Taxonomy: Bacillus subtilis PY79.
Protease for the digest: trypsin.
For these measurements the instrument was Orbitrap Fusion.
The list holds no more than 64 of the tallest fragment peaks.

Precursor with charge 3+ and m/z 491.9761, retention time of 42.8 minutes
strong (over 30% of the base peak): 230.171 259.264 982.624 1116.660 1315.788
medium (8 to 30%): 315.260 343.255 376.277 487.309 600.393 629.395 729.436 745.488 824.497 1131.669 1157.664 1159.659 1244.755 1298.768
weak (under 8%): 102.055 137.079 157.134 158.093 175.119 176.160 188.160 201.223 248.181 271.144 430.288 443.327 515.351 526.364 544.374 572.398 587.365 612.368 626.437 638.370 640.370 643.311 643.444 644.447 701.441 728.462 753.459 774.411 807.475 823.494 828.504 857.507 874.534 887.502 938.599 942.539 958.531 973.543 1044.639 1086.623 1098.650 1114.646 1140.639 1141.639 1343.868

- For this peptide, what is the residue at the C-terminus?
  Lysine, i.e. K.

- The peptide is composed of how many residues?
  9 residues.

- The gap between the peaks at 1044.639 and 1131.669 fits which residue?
  It works out to 87.030, which fits serine (S) (residue mass 87.032).

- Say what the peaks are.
  376.277 (y1 +K[+229.1629]), 745.488 (y4 +VNR), 874.534 (y5 +E), 1044.639 (y7 +GI), 1131.669 (y8 +S), 343.255 (b1 +[+229.1629]-L), 430.288 (b2 +S), 487.309 (b3 +G), 600.393 (b4 +I), 729.436 (b5 +E), 828.504 (b6 +V), 1098.650 (b8 +NR), 515.351 (y2-NH3), 629.395 (y3-NH3), 728.462 (y4-NH3), 857.507 (y5-NH3), 1114.646 (y8-NH3), 315.260 (a1), 572.398 (a4), 701.441 (a5), 102.055 (imm E), 230.171 (tag ion)

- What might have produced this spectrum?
  [+229.1629]-LSGIEVNRK[+229.1629] (secure)

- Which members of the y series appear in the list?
  y1, y4, y5, y7 and y8.

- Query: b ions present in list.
  b1, b2, b3, b4, b5, b6 and b8.

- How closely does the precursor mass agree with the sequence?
  Error in ppm: -1.1 (calculated m/z 491.9766).

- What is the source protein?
  Large ribosomal subunit protein bL20 (rplT, P55873), residues 85 to 93.